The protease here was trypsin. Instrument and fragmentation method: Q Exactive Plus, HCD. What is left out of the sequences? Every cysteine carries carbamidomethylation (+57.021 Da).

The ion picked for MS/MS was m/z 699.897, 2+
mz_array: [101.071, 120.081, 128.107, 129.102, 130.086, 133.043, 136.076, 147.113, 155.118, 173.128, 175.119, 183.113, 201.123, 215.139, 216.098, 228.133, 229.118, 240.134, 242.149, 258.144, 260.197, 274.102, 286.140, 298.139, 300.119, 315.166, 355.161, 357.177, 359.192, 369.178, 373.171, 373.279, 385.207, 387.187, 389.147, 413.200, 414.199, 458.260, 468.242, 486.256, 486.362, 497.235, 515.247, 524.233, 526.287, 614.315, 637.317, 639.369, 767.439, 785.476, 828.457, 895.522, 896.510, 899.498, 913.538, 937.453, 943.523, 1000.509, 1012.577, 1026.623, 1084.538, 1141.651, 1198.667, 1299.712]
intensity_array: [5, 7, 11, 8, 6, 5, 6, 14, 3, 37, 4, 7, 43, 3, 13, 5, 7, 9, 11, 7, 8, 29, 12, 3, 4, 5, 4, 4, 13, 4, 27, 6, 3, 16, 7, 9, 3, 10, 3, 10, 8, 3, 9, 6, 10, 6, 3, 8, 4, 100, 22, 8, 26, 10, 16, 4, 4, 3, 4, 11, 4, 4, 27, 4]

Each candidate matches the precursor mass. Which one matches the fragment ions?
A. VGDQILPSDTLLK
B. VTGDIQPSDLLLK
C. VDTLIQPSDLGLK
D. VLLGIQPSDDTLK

B fits best. How many b and y ions does each candidate match? 4 for A, 15 for B, 4 for C and 3 for D.

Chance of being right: 0.99
Assignments: 147.113 -> y1, 260.197 -> y2, 373.279 -> y3, 486.362 -> y4, 785.476 -> y7, 913.538 -> y8, 1026.623 -> y9, 1141.651 -> y10, 1198.667 -> y11, 1299.712 -> y12, 201.123 -> b2, 258.144 -> b3, 373.171 -> b4, 486.256 -> b5, 614.315 -> b6, 129.102 -> y1-H2O, 130.086 -> y1-NH3, 895.522 -> y8-H2O, 896.510 -> y8-NH3, 183.113 -> b2-H2O, 240.134 -> b3-H2O, 355.161 -> b4-H2O, 468.242 -> b5-H2O, 173.128 -> a2, 458.260 -> a5, 242.149 -> int IQ, 274.102 -> int TGD, 286.140 -> int GDI, 300.119 -> int PSD, 357.177 -> int DIQ, 387.187 -> int TGDI, 413.200 -> int PSDL, 414.199 -> int GDIQ, 526.287 -> int PSDLL, 639.369 -> int PSDLLL, 101.071 -> immonium Q
Apparently also in the isolation window: DICLAPSNIIER, charge 2, m/z 700.86; its peaks: 175.119 -> y1, 229.118 -> b2, 389.147 -> b3, 828.457 -> y7, 899.498 -> y8, 1012.577 -> y9